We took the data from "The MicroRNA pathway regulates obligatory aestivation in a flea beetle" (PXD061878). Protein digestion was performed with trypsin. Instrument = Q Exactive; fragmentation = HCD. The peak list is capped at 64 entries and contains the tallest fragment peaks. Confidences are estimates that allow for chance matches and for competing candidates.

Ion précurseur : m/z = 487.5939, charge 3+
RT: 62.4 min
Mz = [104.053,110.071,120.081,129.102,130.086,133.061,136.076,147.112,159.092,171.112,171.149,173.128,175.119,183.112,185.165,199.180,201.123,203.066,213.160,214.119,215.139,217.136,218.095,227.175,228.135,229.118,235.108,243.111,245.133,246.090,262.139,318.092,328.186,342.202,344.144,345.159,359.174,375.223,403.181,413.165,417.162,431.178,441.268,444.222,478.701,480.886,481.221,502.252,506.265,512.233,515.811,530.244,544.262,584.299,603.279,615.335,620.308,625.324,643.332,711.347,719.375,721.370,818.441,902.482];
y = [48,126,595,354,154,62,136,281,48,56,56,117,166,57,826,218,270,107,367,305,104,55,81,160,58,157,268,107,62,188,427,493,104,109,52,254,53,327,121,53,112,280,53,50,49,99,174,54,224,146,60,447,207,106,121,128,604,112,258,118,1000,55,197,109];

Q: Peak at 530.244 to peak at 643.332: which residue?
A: They sit 113.088 apart, and that matches leucine or isoleucine (L/I) (residue mass 113.084).

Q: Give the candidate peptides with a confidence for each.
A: LVSDDLVVNMIDK
Confidence: 0.99

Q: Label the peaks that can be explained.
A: M immonium (104.053), y1-H2O (129.102), y1-NH3 (130.086), y1 (147.112), a2 (185.165), DL-CO internal (201.123), SD internal (203.066), b2 (213.160), VN internal (214.119), MI-CO internal (217.136), NM-CO internal (218.095), DL internal (229.118), MI internal (245.133), NM internal (246.090), y2 (262.139), SDD internal (318.092), DLV internal (328.186), DDL internal (344.144), VNM internal (345.159), NMI internal (359.174), y3 (375.223), VSDD internal (417.162), SDDL internal (431.178), a5 (502.252), y4 (506.265), b5-H2O (512.233), b5 (530.244), y5-NH3 (603.279), a6 (615.335), y5 (620.308), b6-H2O (625.324), b6 (643.332), y6 (719.375), y7 (818.441)